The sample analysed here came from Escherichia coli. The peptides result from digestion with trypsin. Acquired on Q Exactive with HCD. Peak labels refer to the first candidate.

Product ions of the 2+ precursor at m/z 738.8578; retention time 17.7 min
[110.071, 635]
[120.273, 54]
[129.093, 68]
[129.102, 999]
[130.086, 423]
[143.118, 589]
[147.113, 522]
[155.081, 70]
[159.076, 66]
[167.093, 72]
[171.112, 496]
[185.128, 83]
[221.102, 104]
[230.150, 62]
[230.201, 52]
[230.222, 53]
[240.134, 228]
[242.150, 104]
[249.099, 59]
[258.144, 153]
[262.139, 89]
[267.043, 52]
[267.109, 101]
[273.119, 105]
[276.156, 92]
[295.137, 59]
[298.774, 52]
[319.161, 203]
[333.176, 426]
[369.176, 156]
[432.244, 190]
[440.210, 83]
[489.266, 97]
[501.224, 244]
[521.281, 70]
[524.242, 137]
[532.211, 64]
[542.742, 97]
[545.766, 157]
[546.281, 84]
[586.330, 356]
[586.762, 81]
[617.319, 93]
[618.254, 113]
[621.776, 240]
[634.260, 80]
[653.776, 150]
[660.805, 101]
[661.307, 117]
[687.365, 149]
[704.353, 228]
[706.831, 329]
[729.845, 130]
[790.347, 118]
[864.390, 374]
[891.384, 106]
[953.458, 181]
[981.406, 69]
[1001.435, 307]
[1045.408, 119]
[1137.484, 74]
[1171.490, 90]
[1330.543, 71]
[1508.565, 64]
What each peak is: 110.071: immonium H | 129.102: a1 | 130.086: y1-NH3 | 143.118: internal-GL-CO | 147.113: y1 | 155.081: internal-PG | 171.112: internal-GL | 230.150: a2 | 240.134: b2-H2O | 249.099: internal-EH-H2O | 258.144: b2 | 262.139: y2 | 267.109: internal-EH | 319.161: y3 | 369.176: b3-H2O | 432.244: y4 | 440.210: internal-PGLGD | 489.266: y5 | 524.242: b4 | 545.766: y10++ | 660.805: y12++ | 661.307: b5 | 687.365: y7 | 729.845: p-H2O++ | 790.347: b6 | 891.384: b7 | 953.458: y9
Peptide call: (+57.02)-VTEHHETPGLGDK (strong)
Modified residues: carbamidomethylation on the N-terminus
Formula: C62H97N19O23
Calculated mass: 1475.7005 Da
Error: +0.4 ppm
Explained intensity: 57%
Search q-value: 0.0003
From protein: Ion-translocating oxidoreductase complex subunit G (rsxG, P58345)
Species: Escherichia coli